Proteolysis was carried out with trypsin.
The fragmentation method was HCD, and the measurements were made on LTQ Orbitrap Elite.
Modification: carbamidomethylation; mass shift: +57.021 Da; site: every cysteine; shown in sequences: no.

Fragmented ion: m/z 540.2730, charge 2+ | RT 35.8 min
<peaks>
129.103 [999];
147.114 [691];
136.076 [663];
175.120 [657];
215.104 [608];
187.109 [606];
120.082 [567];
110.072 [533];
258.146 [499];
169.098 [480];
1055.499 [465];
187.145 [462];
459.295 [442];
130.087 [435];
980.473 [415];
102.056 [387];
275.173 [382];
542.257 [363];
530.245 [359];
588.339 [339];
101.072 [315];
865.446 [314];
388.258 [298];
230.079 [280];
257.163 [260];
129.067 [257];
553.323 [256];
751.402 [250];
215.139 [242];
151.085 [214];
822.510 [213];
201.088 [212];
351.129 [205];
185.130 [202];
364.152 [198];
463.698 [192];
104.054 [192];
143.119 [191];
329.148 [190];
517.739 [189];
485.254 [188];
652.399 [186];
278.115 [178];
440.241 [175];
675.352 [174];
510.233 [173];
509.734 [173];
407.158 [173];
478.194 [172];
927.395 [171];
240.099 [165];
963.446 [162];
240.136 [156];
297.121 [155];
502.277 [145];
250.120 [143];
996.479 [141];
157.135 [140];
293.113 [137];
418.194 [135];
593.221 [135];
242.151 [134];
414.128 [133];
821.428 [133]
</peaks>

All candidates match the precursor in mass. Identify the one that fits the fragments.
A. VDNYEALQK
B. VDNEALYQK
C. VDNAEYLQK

A. b and y ions matched to peaks: 10 for A, 7 for B and 8 for C.

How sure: 99%
Fragment annotation: 147.114 = y1+, 275.173 = y2+, 388.258 = y3+, 459.295 = y4+, 588.339 = y5+, 751.402 = y6+, 865.446 = y7+, 980.473 = y8+, 215.104 = b2+, 329.148 = b3+, 129.103 = y1-H2O+, 130.087 = y1-NH3+, 257.163 = y2-H2O+, 258.146 = y2-NH3+, 963.446 = y8-NH3+, 187.109 = a2+, 364.152 = int. YEA, 407.158 = int. NYE, 478.194 = int. NYEA, 101.072 = Q immonium, 102.056 = E immonium, 136.076 = Y immonium